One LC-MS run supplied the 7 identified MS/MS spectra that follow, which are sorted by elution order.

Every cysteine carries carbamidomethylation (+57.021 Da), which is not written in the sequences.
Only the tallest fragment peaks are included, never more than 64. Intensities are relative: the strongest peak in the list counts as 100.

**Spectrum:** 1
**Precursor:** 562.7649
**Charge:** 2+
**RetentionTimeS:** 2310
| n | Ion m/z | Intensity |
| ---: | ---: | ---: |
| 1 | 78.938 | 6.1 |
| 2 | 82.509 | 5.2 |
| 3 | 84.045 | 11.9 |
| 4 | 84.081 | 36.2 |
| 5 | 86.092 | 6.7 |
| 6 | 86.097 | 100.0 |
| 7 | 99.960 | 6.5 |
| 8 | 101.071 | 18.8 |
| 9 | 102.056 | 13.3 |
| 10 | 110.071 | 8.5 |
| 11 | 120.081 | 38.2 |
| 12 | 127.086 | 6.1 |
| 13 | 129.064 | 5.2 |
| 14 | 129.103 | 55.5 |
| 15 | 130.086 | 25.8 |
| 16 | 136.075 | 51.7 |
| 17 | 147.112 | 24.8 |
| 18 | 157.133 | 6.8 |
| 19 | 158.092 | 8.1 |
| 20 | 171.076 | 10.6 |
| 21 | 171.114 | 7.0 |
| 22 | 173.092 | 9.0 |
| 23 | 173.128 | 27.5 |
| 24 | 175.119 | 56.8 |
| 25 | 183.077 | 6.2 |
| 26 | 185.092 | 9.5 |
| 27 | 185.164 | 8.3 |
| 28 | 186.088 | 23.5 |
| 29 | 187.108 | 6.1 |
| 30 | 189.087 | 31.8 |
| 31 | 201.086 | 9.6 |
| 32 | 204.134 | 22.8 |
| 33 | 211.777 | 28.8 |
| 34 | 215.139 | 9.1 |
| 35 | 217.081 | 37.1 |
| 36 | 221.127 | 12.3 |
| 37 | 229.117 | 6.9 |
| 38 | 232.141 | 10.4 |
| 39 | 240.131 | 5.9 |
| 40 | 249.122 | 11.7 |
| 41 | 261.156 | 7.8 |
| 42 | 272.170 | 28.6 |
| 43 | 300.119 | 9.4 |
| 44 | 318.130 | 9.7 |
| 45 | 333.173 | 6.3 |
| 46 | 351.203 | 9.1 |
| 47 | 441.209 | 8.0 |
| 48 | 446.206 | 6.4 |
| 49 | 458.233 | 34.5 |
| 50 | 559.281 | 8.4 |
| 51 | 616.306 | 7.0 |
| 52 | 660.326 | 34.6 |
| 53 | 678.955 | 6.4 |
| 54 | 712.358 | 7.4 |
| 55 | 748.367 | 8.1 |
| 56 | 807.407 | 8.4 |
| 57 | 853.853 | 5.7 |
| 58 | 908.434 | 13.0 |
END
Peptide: SETFTTPEGR (99%)
Matched intensity: 34% | Neutral mass: 1123.515 Da
Interpreted peaks: 175.119: y1 | 232.141: y2 | 458.233: y4 | 559.281: y5 | 660.326: y6 | 807.407: y7 | 908.434: y8 | 217.081: b2 | 318.130: b3 | 158.092: y1-NH3 | 441.209: y4-NH3 | 446.206: y8-NH3^2 | 300.119: b3-H2O | 189.087: a2 | 84.045: immonium E-H2O | 102.056: immonium E | 120.081: immonium F

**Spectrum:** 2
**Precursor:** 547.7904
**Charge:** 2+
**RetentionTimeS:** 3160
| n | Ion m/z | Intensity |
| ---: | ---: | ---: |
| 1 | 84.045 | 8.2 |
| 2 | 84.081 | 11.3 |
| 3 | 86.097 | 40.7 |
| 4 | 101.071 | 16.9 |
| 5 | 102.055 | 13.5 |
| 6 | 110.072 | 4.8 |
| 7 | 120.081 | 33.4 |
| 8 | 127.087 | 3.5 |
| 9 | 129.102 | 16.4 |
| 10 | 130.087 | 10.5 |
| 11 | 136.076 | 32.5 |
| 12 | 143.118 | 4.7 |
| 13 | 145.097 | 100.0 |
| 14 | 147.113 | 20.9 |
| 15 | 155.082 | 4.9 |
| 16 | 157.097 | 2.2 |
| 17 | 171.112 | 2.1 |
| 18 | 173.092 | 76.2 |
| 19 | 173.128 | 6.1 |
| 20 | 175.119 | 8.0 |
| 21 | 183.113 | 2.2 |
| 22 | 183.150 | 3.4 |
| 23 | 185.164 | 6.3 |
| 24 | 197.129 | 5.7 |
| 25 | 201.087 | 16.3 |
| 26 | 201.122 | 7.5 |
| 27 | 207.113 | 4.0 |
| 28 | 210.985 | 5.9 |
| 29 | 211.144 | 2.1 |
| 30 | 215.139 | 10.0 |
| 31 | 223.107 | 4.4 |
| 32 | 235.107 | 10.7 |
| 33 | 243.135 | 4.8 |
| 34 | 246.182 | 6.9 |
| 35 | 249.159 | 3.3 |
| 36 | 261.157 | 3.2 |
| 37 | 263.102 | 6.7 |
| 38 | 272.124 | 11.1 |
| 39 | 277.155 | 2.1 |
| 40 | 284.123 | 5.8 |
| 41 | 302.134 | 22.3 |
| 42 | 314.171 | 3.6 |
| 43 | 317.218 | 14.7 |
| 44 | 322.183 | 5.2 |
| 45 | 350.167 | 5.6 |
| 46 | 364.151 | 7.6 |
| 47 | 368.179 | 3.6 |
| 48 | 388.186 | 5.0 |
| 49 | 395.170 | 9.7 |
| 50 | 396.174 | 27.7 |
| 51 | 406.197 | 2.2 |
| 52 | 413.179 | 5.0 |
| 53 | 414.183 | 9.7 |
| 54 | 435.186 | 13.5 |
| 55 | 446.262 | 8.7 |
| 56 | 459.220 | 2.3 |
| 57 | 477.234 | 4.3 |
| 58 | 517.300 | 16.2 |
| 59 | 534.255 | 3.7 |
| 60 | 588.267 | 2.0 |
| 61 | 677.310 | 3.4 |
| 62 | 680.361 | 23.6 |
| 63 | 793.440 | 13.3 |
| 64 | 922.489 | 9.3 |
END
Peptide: TAELYAEAVK (99%)
Matched intensity: 74% | Neutral mass: 1093.566 Da
Interpreted peaks: 147.113: y1 | 246.182: y2 | 317.218: y3 | 446.262: y4 | 517.300: y5 | 680.361: y6 | 793.440: y7 | 922.489: y8 | 173.092: b2 | 302.134: b3 | 129.102: y1-H2O | 130.087: y1-NH3 | 155.082: b2-H2O | 284.123: b3-H2O | 145.097: a2 | 143.118: internal AV-CO | 171.112: internal AV | 201.087: internal AE | 207.113: internal YA-CO | 215.139: internal EL-CO | 235.107: internal YA | 243.135: internal EL | 249.159: internal LY-CO | 272.124: internal AEA | 277.155: internal LY | 314.171: internal AEL | 364.151: internal YAE | 388.186: internal ELY-H2O | 406.197: internal ELY | 435.186: internal YAEA | 477.234: internal AELY | 84.045: immonium E-H2O | 84.081: immonium K-NH3 | 86.097: immonium L/I | 102.055: immonium E | 136.076: immonium Y

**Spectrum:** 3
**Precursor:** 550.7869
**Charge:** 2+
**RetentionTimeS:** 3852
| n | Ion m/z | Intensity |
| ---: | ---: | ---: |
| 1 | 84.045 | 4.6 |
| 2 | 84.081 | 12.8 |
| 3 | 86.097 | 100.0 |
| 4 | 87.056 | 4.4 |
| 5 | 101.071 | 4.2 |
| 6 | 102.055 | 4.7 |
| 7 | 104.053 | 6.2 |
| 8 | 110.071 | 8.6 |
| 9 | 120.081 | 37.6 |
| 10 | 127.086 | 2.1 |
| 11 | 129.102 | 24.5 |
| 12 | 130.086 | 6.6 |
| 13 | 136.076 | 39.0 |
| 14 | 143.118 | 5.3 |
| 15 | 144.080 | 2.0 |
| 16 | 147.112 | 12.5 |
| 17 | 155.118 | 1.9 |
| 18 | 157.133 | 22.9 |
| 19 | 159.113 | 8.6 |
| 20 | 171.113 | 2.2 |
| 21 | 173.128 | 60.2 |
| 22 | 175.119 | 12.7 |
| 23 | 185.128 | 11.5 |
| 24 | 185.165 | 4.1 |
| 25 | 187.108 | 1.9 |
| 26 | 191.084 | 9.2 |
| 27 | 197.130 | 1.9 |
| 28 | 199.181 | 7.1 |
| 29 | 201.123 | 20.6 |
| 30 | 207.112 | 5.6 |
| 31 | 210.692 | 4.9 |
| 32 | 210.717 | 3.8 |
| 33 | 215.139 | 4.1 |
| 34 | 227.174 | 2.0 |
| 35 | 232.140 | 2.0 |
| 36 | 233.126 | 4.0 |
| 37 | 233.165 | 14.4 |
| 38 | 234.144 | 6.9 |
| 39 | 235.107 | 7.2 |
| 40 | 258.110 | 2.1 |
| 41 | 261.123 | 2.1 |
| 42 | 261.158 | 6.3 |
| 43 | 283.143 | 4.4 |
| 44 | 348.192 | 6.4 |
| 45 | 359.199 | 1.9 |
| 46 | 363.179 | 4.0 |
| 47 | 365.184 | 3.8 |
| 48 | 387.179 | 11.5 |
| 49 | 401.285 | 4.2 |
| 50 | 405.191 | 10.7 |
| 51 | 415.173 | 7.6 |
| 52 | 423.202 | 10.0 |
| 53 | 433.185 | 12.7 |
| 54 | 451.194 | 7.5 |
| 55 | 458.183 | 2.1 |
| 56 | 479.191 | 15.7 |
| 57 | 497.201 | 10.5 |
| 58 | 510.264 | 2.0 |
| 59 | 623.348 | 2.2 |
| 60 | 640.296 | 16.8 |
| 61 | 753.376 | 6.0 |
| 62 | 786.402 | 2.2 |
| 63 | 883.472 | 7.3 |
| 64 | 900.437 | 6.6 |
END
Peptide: SIFISSTMSK (99%)
Matched intensity: 53% | Neutral mass: 1099.559 Da
Interpreted peaks: 147.112: y1 | 234.144: y2 | 365.184: y3 | 640.296: y6 | 753.376: y7 | 900.437: y8 | 201.123: b2 | 348.192: b3 | 129.102: y1-H2O | 130.086: y1-NH3 | 173.128: a2 | 233.165: internal IF-CO | 261.158: internal IF | 84.081: immonium K-NH3 | 86.097: immonium L/I | 104.053: immonium M | 120.081: immonium F

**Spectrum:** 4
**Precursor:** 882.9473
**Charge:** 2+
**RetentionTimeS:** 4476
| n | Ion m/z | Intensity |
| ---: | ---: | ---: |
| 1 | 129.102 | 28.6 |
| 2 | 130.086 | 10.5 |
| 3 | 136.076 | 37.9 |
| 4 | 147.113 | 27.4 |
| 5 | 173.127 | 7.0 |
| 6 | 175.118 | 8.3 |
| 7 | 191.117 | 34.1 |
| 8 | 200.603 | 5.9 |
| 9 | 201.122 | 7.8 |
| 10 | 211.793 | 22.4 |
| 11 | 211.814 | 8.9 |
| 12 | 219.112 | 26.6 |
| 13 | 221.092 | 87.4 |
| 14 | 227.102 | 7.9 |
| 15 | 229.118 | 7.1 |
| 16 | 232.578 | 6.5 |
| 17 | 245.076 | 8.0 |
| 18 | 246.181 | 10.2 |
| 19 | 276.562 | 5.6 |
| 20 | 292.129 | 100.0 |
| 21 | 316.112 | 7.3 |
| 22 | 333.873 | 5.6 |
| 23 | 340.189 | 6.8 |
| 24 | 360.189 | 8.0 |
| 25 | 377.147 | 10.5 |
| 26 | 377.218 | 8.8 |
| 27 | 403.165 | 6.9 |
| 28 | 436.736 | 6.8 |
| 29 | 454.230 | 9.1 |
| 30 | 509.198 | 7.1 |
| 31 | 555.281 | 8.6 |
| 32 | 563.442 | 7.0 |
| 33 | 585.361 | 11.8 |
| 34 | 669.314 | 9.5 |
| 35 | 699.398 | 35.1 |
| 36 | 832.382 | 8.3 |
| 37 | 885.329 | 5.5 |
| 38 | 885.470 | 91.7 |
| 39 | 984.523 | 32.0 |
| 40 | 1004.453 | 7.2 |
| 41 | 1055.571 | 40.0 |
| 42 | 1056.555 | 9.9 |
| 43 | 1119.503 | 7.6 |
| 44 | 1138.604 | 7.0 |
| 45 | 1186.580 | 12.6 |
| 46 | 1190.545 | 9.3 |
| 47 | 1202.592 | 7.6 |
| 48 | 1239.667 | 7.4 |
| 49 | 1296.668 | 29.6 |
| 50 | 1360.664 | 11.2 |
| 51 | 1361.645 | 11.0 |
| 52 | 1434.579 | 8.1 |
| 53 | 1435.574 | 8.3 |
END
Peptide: YGALGTM[Oxidation]AVGEGGPELVK (99%)
Matched intensity: 62% | Neutral mass: 1763.880 Da
Interpreted peaks: 147.113: y1 | 246.181: y2 | 585.361: y5 | 699.398: y7 | 885.470: y9 | 1055.571: y11 | 1360.664: y14 | 221.092: b2 | 292.129: b3 | 129.102: y1-H2O | 130.086: y1-NH3 | 1138.604: y12-CH4SO | 1239.667: y13-CH4SO | 1296.668: y14-CH4SO | 227.102: internal PE | 340.189: internal PEL | 377.147: internal GTM[Oxidation]A | 136.076: immonium Y | 1361.645: y14+i

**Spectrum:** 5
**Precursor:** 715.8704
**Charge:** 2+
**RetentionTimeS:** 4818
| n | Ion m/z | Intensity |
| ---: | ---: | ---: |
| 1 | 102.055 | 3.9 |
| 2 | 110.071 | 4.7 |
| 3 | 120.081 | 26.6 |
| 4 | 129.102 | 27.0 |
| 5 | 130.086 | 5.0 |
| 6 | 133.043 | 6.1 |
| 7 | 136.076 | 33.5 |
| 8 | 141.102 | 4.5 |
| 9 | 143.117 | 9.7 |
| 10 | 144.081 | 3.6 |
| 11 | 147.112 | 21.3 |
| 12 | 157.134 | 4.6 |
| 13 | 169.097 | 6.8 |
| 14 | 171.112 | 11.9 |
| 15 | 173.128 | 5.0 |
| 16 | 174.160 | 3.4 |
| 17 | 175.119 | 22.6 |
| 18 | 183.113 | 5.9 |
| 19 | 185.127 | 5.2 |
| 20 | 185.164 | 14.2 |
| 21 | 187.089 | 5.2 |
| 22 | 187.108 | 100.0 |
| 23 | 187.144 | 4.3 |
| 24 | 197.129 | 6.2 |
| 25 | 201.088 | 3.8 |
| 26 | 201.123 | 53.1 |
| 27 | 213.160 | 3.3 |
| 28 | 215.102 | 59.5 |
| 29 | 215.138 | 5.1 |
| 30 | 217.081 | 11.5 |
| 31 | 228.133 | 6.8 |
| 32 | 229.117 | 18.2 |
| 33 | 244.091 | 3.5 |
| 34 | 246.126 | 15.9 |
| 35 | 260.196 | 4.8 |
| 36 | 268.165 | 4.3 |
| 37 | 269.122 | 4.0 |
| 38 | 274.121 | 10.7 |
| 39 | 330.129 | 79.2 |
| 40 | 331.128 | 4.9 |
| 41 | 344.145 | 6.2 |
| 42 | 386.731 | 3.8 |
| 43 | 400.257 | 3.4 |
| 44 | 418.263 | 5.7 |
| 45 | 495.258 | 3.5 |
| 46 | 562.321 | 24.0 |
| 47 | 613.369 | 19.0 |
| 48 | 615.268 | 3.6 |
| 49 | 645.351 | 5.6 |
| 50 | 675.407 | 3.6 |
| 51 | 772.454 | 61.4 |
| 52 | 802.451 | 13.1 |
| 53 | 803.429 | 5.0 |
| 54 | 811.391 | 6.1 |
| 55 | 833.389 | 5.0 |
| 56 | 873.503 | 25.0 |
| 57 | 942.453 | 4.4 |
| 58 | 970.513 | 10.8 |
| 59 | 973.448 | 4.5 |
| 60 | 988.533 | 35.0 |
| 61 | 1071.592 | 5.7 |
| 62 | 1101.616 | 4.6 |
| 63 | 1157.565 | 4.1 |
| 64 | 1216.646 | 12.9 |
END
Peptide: DVDIDTPIGSGTIK (99%)
Matched intensity: 69% | Neutral mass: 1429.726 Da
Interpreted peaks: 147.112: y1 | 260.196: y2 | 418.263: y4 | 562.321: y6 | 675.407: y7 | 772.454: y8 | 386.731: y8^2 | 873.503: y9 | 988.533: y10 | 1101.616: y11 | 1216.646: y12 | 215.102: b2 | 330.129: b3 | 129.102: y1-H2O | 130.086: y1-NH3 | 400.257: y4-H2O | 970.513: y10-H2O | 187.108: a2 | 143.117: internal IG-CO | 171.112: internal IG | 187.144: internal TI-CO | 197.129: internal TI-H2O | 201.123: internal DI-CO | 215.138: internal TI | 217.081: internal DT | 229.117: internal DI | 268.165: internal PIG | 344.145: internal DID | 331.128: b3+i

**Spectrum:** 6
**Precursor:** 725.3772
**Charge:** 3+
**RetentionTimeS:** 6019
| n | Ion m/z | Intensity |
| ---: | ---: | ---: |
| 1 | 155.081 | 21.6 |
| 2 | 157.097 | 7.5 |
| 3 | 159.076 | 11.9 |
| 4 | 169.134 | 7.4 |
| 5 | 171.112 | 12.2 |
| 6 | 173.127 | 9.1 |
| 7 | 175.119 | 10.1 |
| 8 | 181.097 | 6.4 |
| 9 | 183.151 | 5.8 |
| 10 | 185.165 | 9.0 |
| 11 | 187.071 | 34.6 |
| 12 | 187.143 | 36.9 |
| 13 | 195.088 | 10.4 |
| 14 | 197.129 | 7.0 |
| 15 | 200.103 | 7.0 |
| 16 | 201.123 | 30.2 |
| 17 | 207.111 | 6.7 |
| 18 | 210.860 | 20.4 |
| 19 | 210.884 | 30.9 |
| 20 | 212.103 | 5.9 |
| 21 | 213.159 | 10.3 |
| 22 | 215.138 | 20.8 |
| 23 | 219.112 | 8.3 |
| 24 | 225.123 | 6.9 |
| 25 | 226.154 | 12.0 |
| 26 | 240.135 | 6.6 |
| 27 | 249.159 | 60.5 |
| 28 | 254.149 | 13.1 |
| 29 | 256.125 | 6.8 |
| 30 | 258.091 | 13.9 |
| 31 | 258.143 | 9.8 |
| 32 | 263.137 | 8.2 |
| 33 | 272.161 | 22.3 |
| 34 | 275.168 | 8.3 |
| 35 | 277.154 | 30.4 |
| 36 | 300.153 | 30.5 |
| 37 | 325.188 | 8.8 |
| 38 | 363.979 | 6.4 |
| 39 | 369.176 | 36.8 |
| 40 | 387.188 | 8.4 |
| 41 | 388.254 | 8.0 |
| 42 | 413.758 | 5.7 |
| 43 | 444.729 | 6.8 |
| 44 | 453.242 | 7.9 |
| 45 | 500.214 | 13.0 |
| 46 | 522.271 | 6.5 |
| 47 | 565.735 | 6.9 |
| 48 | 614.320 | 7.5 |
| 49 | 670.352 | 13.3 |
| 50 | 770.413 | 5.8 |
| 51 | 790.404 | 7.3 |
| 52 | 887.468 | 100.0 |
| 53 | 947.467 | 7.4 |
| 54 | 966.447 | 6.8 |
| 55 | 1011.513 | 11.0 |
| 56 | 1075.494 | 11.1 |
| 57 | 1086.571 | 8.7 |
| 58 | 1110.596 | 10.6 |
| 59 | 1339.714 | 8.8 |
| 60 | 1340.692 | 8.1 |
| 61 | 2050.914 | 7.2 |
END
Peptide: DALSLAYTPGVAQPCLEIQK (90%)
Matched intensity: 40% | Neutral mass: 2173.110 Da
Interpreted peaks: 275.168: y2 | 388.254: y3 | 790.404: y6 | 887.468: y7 | 1086.571: y9 | 1339.714: y12 | 670.352: y12^2 | 187.071: b2 | 300.153: b3 | 387.188: b4 | 258.143: y2-NH3 | 369.176: b4-H2O | 159.076: a2 | 272.161: a3 | 254.149: internal PGV | 256.125: internal TPG | 325.188: internal PGVA | 453.242: internal PGVAQ | 500.214: internal PCLE

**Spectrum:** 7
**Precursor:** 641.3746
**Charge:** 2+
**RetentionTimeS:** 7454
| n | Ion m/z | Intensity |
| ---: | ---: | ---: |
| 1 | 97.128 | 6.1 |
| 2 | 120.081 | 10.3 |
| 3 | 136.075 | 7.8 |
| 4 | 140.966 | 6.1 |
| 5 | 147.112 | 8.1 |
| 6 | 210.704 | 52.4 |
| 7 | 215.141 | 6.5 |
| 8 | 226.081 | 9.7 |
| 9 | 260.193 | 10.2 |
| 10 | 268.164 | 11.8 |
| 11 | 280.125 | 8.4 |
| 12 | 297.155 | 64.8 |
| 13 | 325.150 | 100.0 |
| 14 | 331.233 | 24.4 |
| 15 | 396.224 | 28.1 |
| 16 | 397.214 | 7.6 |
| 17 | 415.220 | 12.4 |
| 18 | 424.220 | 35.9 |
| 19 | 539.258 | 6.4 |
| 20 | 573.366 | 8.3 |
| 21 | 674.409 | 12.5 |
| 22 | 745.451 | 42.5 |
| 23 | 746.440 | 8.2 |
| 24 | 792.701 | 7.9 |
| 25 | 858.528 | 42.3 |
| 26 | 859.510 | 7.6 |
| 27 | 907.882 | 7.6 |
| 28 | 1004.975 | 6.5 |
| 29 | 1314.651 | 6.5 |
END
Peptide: [Gln->pyro-Glu]-QNVVLATIEALK (99%)
Matched intensity: 72% | Neutral mass: 1280.735 Da
Interpreted peaks: 147.112: y1 | 260.193: y2 | 331.233: y3 | 573.366: y5 | 674.409: y6 | 745.451: y7 | 858.528: y8 | 226.081: b2 | 325.150: b3 | 424.220: b4 | 297.155: a3 | 396.224: a4 | 215.141: internal TI | 415.220: internal ATIE

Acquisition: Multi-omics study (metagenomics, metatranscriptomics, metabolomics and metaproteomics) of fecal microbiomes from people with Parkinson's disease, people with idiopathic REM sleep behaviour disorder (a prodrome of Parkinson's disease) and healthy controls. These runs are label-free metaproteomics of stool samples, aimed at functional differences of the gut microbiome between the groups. Sample conditions: organism: human gut metagenome; material: feces. The peptides come from proteins digested with trypsin. Note that the instrument was Q Exactive HF.